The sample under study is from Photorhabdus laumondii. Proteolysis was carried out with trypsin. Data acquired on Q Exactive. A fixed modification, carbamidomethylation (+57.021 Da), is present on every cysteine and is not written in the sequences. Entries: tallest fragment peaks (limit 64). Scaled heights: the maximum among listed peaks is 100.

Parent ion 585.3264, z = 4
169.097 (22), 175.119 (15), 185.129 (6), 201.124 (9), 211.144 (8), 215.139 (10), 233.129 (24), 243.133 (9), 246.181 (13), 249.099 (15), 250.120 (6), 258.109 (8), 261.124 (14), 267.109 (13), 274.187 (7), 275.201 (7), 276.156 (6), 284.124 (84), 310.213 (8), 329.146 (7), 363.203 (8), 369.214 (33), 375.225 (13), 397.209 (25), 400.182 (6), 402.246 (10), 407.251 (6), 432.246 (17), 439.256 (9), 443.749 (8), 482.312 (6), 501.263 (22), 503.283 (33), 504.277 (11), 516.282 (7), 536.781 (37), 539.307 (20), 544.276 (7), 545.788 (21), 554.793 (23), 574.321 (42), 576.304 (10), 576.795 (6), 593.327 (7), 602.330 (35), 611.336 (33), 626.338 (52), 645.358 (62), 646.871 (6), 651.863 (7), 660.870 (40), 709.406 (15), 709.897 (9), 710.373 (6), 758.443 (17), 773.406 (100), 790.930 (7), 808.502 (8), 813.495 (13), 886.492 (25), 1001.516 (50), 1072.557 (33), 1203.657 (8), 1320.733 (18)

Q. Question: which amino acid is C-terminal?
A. It is lysine (K).

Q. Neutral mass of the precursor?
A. First m/z − 1.00728, then × 4: 2337.276 Da.

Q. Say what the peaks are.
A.
  645.358 y7
  574.321 y6
  660.870 b11 2+
  602.330 b10-H2O 2+
  611.336 b10 2+
  503.283 y5
  233.129 internal PY-CO
  554.793 b9 2+
  545.788 b9-H2O 2+
  1320.733 b11
  432.246 y4
  758.443 y8
  249.099 b2-H2O
  261.124 internal PY
  375.225 y3
  246.181 y2
  267.109 b2
  504.277 y5 iso1
  215.139 internal TL
  1203.657 b10-H2O
  310.213 internal LVP
  258.109 internal AGE
  790.930 b13 2+
  516.282 internal PYLAA
  329.146 internal AAGE
  651.863 b11-H2O 2+
  185.129 internal LA

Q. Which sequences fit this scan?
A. EHTLYLHLTLVPYLAAAGEVK
Certainty: 0.99

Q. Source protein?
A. CTP synthase (pyrG, Q7N836), residues 167 to 187.

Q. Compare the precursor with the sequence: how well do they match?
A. Error +1.4 ppm vs. calculated m/z 585.3256.

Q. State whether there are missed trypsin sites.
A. It has none.